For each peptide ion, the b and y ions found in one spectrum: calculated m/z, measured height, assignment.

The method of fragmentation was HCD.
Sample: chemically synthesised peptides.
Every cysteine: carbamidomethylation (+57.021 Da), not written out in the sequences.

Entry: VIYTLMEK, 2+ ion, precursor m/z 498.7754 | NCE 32
784.391 = 100 (y6)
213.160 = 27 (b2)
407.196 = 22 (y3)
621.328 = 21 (y5)
520.280 = 16 (y4)
276.155 = 12 (y2)
897.475 = 12 (y7)
147.113 = 6 (y1)
392.699 = 1 (y6++)

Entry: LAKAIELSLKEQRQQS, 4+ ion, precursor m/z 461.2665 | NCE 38
775.369 = 100 (y6)
903.464 = 60 (y7)
646.327 = 57 (y5)
452.236 = 53 (y7++)
185.128 = 46 (b2)
384.261 = 46 (b4)
552.294 = 38 (y9++)
106.050 = 29 (y1)
626.387 = 25 (b6)
518.268 = 23 (y4)
1103.580 = 21 (y9)
313.223 = 20 (b3)
608.836 = 19 (y10++)
442.266 = 18 (b12+++)
765.418 = 17 (y13++)
497.345 = 15 (b5)
508.778 = 15 (y8++)
1016.548 = 15 (y8)
673.357 = 9 (y11++)
729.899 = 9 (y12++)
234.108 = 6 (y2)
553.313 = 5 (y14+++)
1216.664 = 5 (y10)
313.697 = 4 (b6++)
1345.707 = 4 (y11)
362.167 = 2 (y3)

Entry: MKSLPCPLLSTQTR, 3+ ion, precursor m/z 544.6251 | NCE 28
592.305 = 100 (y5)
705.389 = 86 (y6)
915.526 = 31 (y8)
717.342 = 30 (b6)
458.267 = 25 (y8++)
927.479 = 20 (b8)
505.273 = 19 (y4)
407.701 = 17 (b7++)
464.243 = 13 (b8++)
359.175 = 12 (b6++)
460.259 = 10 (b4)
586.808 = 10 (y10++)
818.473 = 10 (y7)
404.225 = 7 (y3)
260.143 = 4 (b2)
276.167 = 4 (y2)
557.312 = 4 (b5)
750.914 = 4 (y13++)
175.119 = 3 (y1)
353.198 = 3 (y6++)
520.785 = 3 (b9++)
538.282 = 3 (y9++)
296.656 = 2 (y5++)
814.395 = 2 (b7)
1040.563 = 2 (b9)
253.140 = 1 (y4++)
347.175 = 1 (b3)
564.301 = 1 (b10++)

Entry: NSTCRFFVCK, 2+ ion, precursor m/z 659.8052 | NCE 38
307.143 = 100 (y2)
913.398 = 66 (b7)
147.113 = 53 (y1)
1012.467 = 48 (b8)
619.262 = 26 (b5)
1117.528 = 26 (y8)
766.330 = 24 (b6)
406.212 = 12 (y3)
602.784 = 10 (y9++)